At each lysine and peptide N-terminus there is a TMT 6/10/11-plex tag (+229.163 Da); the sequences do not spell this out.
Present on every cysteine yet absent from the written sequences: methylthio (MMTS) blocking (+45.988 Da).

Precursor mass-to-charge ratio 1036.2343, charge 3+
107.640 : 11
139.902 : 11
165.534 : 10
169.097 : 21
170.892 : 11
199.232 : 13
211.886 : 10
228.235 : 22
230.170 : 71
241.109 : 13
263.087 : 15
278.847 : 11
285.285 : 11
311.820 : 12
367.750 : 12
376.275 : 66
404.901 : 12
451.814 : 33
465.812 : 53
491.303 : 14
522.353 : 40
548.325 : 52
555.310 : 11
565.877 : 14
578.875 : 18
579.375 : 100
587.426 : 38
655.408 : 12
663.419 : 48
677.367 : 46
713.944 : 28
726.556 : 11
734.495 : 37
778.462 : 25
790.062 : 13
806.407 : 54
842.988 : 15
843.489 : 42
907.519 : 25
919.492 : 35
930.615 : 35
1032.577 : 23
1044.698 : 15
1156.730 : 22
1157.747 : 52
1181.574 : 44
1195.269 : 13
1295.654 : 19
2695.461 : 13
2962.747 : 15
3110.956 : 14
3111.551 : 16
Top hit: KFPVLNPATEEQICLIEEGDK - 99%
Modified residues: only the fixed ones; Calculated monoisotopic mass: 3105.6699 Da; Explained intensity: 67%; Bonds covered: 17 of 20; Order not fixed by the main ion series: P3-V4, P7-A8, Q12-I13
Assigned peaks: 376.275 -> y1 | 491.303 -> y2 | 548.325 -> y3 | 677.367 -> y4 | 806.407 -> y5 | 919.492 -> y6 | 1032.577 -> y7 | 1181.574 -> y8 | 587.426 -> b1 | 734.495 -> b2 | 367.750 -> b2++ | 930.615 -> b4 | 465.812 -> b4++ | 522.353 -> b5++ | 1157.747 -> b6 | 579.375 -> b6++ | 663.419 -> b8++ | 713.944 -> b9++ | 778.462 -> b10++ | 842.988 -> b11++ | 169.097 -> int. PA | 263.087 -> int. IC | 230.170 -> cleaved tag

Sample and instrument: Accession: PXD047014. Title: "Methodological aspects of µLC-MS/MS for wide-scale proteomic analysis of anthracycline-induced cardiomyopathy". The sample under study is from Oryctolagus cuniculus. Sample details: strain: New Zealand White; material: left ventricular myocardium; tmt channels: daunorubicin-treated and saline control, 3 animals each. Cleaved with trypsin. The measurements used Q Exactive as the mass spectrometer and HCD for fragmentation.